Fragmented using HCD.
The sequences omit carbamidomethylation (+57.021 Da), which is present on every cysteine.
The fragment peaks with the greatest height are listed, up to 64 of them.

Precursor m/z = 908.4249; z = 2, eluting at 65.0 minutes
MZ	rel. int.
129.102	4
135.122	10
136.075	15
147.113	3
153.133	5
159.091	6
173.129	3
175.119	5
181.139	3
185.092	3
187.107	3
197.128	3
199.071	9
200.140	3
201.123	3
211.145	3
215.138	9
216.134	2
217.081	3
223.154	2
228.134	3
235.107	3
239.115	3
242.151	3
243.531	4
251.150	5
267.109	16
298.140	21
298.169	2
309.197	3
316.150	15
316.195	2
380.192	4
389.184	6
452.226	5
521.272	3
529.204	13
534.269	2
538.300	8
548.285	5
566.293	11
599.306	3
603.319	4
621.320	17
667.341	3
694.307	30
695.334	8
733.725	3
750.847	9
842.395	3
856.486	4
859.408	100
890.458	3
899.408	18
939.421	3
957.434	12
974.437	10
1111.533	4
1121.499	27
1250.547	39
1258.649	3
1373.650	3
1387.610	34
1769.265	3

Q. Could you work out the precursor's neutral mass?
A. 1814.835 Da, calculated as (m/z − 1.00728) × 2.

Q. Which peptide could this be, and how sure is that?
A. ESVIHEFDPYFNYR 99%

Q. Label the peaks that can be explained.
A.
* 136.075 = immonium Y
* 175.119 = y1
* 187.107 = internal-SV
* 199.071 = b2-H2O
* 217.081 = b2
* 223.154 = internal-IH-CO
* 239.115 = internal-HE-CO
* 251.150 = internal-IH
* 267.109 = internal-HE
* 298.140 = b3-H2O
* 316.150 = b3
* 380.192 = internal-IHE
* 452.226 = y3
* 529.204 = internal-HEFD
* 538.300 = a5
* 548.285 = b5-H2O
* 566.293 = b5
* 667.341 = a6
* 694.307 = y10(2+)
* 695.334 = b6
* 750.847 = y11(2+)
* 842.395 = b7
* 859.408 = y6
* 899.408 = p-H2O(2+)
* 939.421 = b8-H2O
* 957.434 = b8
* 974.437 = y7
* 1121.499 = y8
* 1250.547 = y9
* 1387.610 = y10

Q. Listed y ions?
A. y1, y3, y6, y7, y8, y9, y10 and y11.

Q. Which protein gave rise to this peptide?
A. Dolichyl-diphosphooligosaccharide--protein glycosyltransferase subunit STT3A (STT3A, P46977), residues 42 to 55.